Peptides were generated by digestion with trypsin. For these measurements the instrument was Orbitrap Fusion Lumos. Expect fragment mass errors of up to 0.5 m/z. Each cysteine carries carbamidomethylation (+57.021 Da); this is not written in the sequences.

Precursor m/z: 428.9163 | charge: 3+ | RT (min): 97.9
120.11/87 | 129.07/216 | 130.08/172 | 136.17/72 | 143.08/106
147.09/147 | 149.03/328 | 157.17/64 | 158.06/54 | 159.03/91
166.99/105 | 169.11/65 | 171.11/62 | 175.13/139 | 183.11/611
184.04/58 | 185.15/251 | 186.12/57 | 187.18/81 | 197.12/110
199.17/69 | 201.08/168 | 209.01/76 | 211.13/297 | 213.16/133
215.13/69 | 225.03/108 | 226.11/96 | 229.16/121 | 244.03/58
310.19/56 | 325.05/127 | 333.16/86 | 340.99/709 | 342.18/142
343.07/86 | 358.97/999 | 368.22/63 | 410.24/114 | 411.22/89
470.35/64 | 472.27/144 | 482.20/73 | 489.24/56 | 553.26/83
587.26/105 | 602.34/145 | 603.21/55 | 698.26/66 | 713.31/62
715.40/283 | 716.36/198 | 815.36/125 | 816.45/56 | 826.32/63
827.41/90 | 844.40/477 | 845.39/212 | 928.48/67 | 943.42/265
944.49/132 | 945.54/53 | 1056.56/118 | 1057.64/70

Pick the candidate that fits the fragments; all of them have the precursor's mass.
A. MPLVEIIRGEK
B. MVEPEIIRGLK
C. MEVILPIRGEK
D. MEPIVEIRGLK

Option A, MPLVEIIRGEK. Looking at matched b and y ions, we get 12 for A, 2 for B, 5 for C and 3 for D.

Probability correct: 99%
Fragment matches:
844.40 → y7
211.13 → b2-H2O
715.40 → y6
943.42 → y8
129.07 → y1-H2O
845.39 → y7 iso1
201.08 → a2
147.09 → y1
602.34 → y5
472.27 → y8++
944.49 → y8 iso1
229.16 → b2
1056.56 → y9
827.41 → y7-NH3
333.16 → y3
1057.64 → y9 iso1
489.24 → y4
603.21 → y5 iso1